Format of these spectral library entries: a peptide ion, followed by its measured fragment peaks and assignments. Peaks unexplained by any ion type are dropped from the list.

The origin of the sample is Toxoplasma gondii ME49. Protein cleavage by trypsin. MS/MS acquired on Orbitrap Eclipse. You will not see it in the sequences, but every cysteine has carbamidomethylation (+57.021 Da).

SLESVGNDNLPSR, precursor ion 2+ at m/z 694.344
173.128 / 47% (a2)
175.118 / 21% (y1)
201.123 / 21% (b2)
359.202 / 21% (y3)
399.184 / 12% (b4-H2O)
586.336 / 24% (y5)
685.345 / 31% (p-H2O^2)
815.387 / 16% (y7)
872.427 / 100% (y8)
971.500 / 26% (y9)
1058.528 / 46% (y10)
1187.570 / 26% (y11)
Estimated probability: 99%